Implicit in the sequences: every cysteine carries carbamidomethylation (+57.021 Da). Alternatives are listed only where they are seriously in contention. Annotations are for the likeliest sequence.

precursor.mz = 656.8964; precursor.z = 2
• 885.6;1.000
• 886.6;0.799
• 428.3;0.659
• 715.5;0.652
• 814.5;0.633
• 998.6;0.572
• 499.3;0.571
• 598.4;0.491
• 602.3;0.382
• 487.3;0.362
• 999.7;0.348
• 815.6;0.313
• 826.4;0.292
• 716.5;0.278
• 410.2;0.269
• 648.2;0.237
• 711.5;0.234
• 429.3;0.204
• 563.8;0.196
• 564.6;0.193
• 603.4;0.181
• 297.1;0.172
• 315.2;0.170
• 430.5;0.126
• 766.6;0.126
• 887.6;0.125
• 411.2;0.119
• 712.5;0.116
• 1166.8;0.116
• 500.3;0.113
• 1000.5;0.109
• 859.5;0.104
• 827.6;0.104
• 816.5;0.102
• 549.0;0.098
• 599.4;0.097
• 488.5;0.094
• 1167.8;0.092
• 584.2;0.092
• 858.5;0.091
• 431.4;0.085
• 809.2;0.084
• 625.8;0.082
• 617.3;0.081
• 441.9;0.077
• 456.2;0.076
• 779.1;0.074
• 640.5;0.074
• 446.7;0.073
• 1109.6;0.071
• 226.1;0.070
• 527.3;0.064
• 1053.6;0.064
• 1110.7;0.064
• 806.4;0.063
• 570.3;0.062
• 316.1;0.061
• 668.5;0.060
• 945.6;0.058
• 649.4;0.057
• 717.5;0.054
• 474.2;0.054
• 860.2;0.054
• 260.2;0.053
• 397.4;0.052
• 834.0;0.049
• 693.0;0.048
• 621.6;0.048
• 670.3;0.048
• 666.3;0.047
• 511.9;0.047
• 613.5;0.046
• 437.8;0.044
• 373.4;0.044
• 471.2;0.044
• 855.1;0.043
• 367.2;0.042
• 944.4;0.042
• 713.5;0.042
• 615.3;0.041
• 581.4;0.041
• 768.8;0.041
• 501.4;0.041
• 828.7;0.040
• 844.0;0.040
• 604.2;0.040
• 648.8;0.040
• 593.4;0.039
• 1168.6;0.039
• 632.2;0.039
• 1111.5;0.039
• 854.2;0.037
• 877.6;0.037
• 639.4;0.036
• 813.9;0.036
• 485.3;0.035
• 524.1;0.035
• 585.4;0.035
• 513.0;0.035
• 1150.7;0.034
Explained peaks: 260.2 y2 +LK, 373.4 y3 +L, 487.3 y4 +N, 602.3 y5 +D, 715.5 y6 +I, 814.5 y7 +V, 885.6 y8 +A, 998.6 y9 +L, 563.8 y10 2+ +K, 315.2 b3 +ADK, 428.3 b4 +L, 499.3 b5 +A, 598.4 b6 +V, 711.5 b7 +I, 826.4 b8 +D, 1053.6 b10 +NL, 1166.8 b11 +L, 297.1 b3-H2O, 410.2 b4-H2O, 581.4 b6-NH3, 570.3 a6, 648.2 precursor-H2O 2+, 429.3 b4 isotope, 488.5 y4 isotope, 500.3 b5 isotope, 599.4 b6 isotope, 603.4 y5 isotope, 712.5 b7 isotope, 716.5 y6 isotope, 815.6 y7 isotope, 827.6 b8 isotope, 999.7 y9 isotope, 1167.8 b11 isotope
Possible identities: {"ADKLAVIDNLLK": "99%"}
PTMs: none | Formula: C59H105N15O18 | Calculated monoisotopic mass: 1311.7762 Da | Mass error: +1.6 ppm | Share of listed intensity explained: 65% | Cleavage: one end was not made by the enzyme

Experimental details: Taxon: Cutibacterium granulosum DSM 20700. Proteins were digested with trypsin. Instrument: Orbitrap Fusion Lumos; fragmentation: CID. Low-resolution MS/MS; allow 0.5 m/z on fragment masses.